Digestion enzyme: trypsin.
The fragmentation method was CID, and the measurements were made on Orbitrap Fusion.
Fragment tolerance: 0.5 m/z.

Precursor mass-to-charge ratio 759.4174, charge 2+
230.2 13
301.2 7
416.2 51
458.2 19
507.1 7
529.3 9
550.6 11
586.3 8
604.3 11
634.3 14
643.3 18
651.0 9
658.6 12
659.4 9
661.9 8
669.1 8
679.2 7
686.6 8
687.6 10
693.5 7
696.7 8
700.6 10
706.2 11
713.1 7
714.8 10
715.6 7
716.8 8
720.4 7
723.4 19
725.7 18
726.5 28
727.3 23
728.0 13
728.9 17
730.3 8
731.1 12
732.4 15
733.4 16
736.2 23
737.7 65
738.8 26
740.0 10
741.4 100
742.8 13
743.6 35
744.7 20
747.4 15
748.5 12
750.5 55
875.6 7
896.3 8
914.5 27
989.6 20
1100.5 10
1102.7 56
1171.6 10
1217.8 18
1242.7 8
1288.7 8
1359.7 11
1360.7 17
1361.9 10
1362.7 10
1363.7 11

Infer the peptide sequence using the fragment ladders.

With m/z 759.4174 and charge 2+, the precursor has a neutral mass of 1516.820 Da.

The y series is read from the C-terminus and starts from water plus a proton (19.018):
y ion 604.3: +585.3 = a gap, left open
y ion 875.6: +271.3 = tentatively D + R, order unknown
y ion 989.6: +114.0 = N
y ion 1102.7: +113.1 = L/I
y ion 1217.8: +115.1 = D
Delta mass, final y ion to intact peptide (MH+): 300.0 = A with the terminal +229.16

b ions, from the N-terminus, starting at a proton (1.007):
b1 301.2: +300.2 = A with the terminal +229.16
b2 416.2: +115.0 = D
b3 529.3: +113.1 = L/I
b4 643.3: +114.0 = N
b6 914.5: +271.2 = tentatively D + R, order unknown
b7 1100.5: +186.0 = W
b8 1171.6: +71.1 = A
b9 1242.7: +71.1 = A
Last b -> MH+ - H2O (whole peptide): 257.1 = tentatively A + W, or C(+57.02) + P, or E + Q, or R + T, order unknown

Result: [TMT6plex]-ADLN[271.2 Da]WAA[257.1 Da], incomplete where a mass is shown. Mass does not tell L from I, so L stands for either.

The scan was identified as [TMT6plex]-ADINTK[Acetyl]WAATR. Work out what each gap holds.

271.2 Da is TK[Acetyl], whose residues add up to 271.153.
257.1 Da is TR, whose residues add up to 257.149.
Calculated mass 1516.820 Da; observed 1516.820 Da.

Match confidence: 0.99
Matched peaks:
b1	301.2
b2	416.2
b3	529.3
y5-H2O or b8++	586.3
y5	604.3
b4	643.3
b5-H2O	726.5
precursor-H2O++	750.5
y7	875.6
b6-H2O	896.3
b6	914.5
y8	989.6
b7	1100.5
y9	1102.7
b8	1171.6
y10	1217.8
b9	1242.7